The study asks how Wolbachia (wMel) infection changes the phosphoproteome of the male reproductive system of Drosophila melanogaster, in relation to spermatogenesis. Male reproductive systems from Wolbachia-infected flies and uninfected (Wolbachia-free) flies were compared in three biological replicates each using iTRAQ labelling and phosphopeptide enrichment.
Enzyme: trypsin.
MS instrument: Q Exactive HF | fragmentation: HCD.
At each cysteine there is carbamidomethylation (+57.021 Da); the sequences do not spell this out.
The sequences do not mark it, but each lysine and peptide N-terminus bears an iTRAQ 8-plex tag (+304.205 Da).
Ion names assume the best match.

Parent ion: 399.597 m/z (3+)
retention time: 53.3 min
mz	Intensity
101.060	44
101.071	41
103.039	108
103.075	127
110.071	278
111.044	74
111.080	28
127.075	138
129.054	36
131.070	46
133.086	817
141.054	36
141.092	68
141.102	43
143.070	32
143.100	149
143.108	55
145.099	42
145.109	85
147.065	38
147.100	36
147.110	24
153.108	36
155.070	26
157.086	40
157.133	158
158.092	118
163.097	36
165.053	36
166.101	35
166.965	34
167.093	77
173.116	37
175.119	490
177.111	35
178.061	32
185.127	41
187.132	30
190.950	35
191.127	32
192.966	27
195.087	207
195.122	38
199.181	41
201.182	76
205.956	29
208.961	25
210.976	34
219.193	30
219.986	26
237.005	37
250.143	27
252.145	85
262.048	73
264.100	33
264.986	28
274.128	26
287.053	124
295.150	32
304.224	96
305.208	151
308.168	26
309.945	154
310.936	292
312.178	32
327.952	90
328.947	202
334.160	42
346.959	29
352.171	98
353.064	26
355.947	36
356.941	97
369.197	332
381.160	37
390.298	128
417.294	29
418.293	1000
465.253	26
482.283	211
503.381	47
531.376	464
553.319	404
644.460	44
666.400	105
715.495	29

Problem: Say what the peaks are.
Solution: 175.12 y1+, 312.18 y2+, 369.20 y3+, 482.28 y4+, 553.32 y5+, 666.40 y6+, 418.29 b1+, 531.38 b2+, 644.46 b3+, 715.50 b4+, 158.09 y1-NH3+, 295.15 y2-NH3+, 352.17 y3-NH3+, 465.25 y4-NH3+, 390.30 a1+, 503.38 a2+, 157.13 internal-IA-CO, 167.09 internal-GH-CO, 185.13 internal-IA, 195.09 internal-GH, 308.17 internal-IGH, 110.07 immonium H, 305.21 intact tag

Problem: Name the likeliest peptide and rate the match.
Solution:
  LLIAIGHR (99%)